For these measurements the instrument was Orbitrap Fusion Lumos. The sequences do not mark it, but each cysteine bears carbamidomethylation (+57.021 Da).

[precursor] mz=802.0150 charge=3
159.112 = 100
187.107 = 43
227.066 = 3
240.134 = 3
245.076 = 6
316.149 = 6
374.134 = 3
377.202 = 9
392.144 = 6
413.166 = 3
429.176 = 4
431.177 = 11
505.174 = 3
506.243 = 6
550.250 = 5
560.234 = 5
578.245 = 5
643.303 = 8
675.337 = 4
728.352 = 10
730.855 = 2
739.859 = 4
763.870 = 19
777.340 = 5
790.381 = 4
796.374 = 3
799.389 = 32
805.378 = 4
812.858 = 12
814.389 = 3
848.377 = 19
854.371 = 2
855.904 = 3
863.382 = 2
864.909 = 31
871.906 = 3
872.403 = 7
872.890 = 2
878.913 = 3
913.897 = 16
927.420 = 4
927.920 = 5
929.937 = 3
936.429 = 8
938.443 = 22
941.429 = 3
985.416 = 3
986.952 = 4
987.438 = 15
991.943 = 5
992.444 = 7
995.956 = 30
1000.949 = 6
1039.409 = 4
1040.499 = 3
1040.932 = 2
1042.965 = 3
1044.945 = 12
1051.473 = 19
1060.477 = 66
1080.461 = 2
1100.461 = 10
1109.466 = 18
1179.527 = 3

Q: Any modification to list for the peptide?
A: Yes, phosphorylation on S13.

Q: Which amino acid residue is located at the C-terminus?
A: Threonine, symbol T.

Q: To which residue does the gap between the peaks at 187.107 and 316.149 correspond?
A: With a residue mass of 129.043, glutamate (E) matches the gap of 129.042.

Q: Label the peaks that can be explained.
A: 377.202 (y3 +KET), 506.243 (y4 +E), 643.303 (y5 +H), 872.403 (y7 +TQ), 1039.409 (y8 +S(+79.97)), 777.340 (y12^2), 812.858 (y13^2 +A), 848.377 (y14^2 +A), 913.897 (y15^2 +M), 987.438 (y16^2 +F), 1044.945 (y17^2 +D), 1109.466 (y18^2 +E), 187.107 (b2 +SV), 316.149 (b3 +E), 431.177 (b4 +D), 578.245 (b5 +F), 941.429 (y8-H3PO4), 1040.499 (y9-H3PO4), 728.352 (y12-H3PO4^2), 763.870 (y13-H3PO4^2), 799.389 (y14-H3PO4^2), 864.909 (y15-H3PO4^2), 938.443 (y16-H3PO4^2), 995.956 (y17-H3PO4^2), 1060.477 (y18-H3PO4^2), 1100.461 (y18-H2O^2), 413.166 (b4-H2O), 560.234 (b5-H2O), 159.112 (a2), 550.250 (a5), 227.066 (internal ED-H2O), 245.076 (internal ED), 374.134 (internal EDF-H2O), 392.144 (internal EDF)

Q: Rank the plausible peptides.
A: SVEDFMAAMQRVS(+79.97)TQHEKET
Assignment confidence: probable
Close rivals: SVEDFMAAMQRVST(+79.97)QHEKET - unlikely

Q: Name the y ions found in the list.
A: y3, y4, y5, y7, y8, y12, y13, y14, y15, y16, y17 and y18.

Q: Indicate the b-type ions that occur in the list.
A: b2, b3, b4 and b5.

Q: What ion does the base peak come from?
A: Peak m/z 159.112 -> a2: the first 2 residues (SV), charge 1+, minus CO.